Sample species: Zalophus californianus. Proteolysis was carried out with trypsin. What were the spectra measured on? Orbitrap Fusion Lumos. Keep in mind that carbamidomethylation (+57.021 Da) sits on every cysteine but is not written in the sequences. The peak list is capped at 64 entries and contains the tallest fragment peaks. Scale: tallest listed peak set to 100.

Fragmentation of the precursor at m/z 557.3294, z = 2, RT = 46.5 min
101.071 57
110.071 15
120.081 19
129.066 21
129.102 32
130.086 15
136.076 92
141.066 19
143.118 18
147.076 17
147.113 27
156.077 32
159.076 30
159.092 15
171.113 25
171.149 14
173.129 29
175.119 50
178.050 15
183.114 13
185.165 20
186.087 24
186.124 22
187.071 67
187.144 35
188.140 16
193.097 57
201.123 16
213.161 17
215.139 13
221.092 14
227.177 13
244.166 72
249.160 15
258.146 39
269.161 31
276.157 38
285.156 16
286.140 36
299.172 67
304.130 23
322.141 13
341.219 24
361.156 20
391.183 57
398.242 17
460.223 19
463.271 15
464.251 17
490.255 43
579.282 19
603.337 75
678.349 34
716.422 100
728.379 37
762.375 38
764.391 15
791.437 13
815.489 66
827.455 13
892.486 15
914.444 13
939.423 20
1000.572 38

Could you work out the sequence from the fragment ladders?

Neutral mass 1112.644 Da (precursor m/z 557.3294, 2+).

Reading the y ions from the C-terminus, with water plus a proton (19.018) as the start:
y1 147.113: +128.095 = K
y2 276.157: +129.044 = E
y3 391.183: +115.026 = D
y4 490.255: +99.072 = V
y5 603.337: +113.082 = L/I
y6 716.422: +113.085 = L/I
y7 815.489: +99.067 = V
y9 1000.572: +185.083 = a gap, perhaps A + N, or G + Q
What remains between the final y ion and the whole peptide (MH+)? 113.08 = L/I

b-ion ladder, read starting at the N-terminus, from a single proton (1.007):
b2 171.113: +170.106 = a gap, perhaps A + V, or G + L/I
b3 299.172: +128.059 = Q
b4 398.242: +99.070 = V

From b 171.113, y 1000.572 and the neutral mass: 57.03 = G

LGQVILVDEK is the matched peptide, and its calculated mass is 1112.644 Da. Note that the steps do not separate L from I.

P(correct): 99%
Assignments:
101.07,imm(Q)
129.10,y1-H2O
130.09,y1-NH3
143.12,a2
147.11,y1
171.11,b2
258.15,y2-H2O
276.16,y2
285.16,int(GQV)
299.17,b3
341.22,int(QVI)
391.18,y3
398.24,b4
463.27,y8-H2O^2
490.26,y4
603.34,y5
716.42,y6
815.49,y7
1000.57,y9